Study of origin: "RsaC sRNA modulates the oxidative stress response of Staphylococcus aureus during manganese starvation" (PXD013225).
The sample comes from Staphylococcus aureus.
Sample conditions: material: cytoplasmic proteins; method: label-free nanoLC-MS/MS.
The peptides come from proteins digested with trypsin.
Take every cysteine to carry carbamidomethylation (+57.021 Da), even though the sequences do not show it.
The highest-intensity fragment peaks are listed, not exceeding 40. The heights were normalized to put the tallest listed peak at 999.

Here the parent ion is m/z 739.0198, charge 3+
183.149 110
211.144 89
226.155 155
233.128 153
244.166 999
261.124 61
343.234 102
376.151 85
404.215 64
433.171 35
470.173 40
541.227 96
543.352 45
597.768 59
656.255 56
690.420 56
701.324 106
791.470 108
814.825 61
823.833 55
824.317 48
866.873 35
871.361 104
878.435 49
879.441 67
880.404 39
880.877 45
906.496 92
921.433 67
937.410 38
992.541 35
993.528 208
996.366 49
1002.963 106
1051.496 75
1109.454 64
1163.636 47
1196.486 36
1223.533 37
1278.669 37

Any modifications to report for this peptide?
Yes. Modification list: deamidation on N12.

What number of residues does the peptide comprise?
19 residues long.

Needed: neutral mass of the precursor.
Take the m/z, subtract 1.00728, multiply what remains by 3, and you get 2214.038 Da.

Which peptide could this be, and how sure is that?
IPYDCCKDGISN[+0.9840]TFSIVPK (0.99)

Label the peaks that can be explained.
183.149 [a2], 211.144 [b2], 226.155 [y2-H2O], 233.128 [internal PY-CO], 244.166 [y2], 261.124 [internal PY], 343.234 [y3], 376.151 [internal PYD], 543.352 [y5], 690.420 [y6], 701.324 [y18+++], 791.470 [y7], 871.361 [b15-H2O++], 906.496 [y8], 921.433 [y16++], 993.528 [y9], 1002.963 [y17++], 1051.496 [y18++], 1109.454 [b9], 1163.636 [y11], 1278.669 [y12]